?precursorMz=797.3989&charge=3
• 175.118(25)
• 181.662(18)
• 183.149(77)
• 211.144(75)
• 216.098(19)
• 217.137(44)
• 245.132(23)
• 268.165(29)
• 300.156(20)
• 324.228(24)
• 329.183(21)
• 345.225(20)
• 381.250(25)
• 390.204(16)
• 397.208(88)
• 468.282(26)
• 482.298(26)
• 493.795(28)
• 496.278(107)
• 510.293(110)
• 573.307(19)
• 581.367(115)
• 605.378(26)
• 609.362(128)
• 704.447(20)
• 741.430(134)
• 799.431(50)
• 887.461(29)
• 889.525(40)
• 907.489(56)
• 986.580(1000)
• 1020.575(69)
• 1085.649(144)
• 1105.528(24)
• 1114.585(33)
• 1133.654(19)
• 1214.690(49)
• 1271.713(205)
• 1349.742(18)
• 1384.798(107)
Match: TAIEFWQQGSQPAFPGLEEVR
Estimated probability: 60%
Annotated peaks: [(175.118, "y(1)"), (268.165, "b(3)-H2O"), (397.208, "b(4)-H2O"), (799.431, "y(7)"), (1114.585, "y(10)")]
Probably mixed in: LPLGEVPGQVFIGLR (2+, m/z 797.97): b(2) 211.144, b(3) 324.228, y(3) 345.225, b(4) 381.250, b(5) 510.293, y(5) 605.378, b(6) 609.362, y(6) 704.447, y(8) 889.525, y(9) 986.580, y(10) 1085.649, y(11) 1214.690, y(12) 1271.713, y(13) 1384.798

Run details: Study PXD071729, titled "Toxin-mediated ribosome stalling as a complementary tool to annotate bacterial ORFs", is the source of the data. Material from Mycobacterium tuberculosis H37Rv was analysed. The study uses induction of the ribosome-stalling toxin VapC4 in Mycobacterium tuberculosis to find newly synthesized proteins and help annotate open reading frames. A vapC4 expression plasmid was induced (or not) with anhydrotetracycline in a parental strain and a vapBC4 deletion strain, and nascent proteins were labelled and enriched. Protease used: trypsin. The instrument used was Orbitrap Eclipse.